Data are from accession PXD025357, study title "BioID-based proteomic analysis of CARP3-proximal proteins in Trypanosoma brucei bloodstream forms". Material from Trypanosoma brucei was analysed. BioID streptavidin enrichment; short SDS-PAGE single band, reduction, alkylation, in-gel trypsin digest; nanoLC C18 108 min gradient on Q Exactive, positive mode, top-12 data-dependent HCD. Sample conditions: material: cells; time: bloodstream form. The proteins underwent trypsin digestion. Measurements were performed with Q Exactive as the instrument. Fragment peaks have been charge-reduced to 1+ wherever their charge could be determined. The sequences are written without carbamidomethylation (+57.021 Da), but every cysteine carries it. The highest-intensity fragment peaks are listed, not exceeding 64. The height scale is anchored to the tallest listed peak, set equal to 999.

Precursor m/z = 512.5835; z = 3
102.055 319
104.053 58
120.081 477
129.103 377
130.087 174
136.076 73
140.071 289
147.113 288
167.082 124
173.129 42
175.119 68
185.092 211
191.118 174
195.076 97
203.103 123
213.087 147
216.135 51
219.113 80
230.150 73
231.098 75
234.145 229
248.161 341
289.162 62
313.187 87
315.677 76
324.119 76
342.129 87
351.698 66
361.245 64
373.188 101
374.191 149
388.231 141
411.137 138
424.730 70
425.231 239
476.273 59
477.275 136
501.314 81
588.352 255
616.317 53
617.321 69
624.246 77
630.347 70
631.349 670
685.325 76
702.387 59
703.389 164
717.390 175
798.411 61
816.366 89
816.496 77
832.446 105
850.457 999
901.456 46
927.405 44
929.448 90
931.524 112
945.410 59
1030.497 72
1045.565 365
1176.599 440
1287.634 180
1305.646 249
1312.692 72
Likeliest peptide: ETEMNDRDALITK (confidence 99%)
Modified residues: none; Elemental formula: C62H106N18O25S; Monoisotopic mass: 1534.7297 Da; Error: -0.7 ppm; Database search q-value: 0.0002; Taxon: Trypanosoma brucei; Residues whose order the peaks leave open: E1-T2, R7-L10
Ion assignments:
102.055	a1
104.053	imm M
129.103	y1-H2O
130.087	y1-NH3
147.113	y1
203.103	a2
213.087	b2-H2O
230.150	y2-H2O
231.098	b2
248.161	y2
342.129	b3-H2O
361.245	y3
816.496	y7
931.524	y8
1045.565	y9
1176.599	y10
1287.634	y11-H2O
1305.646	y11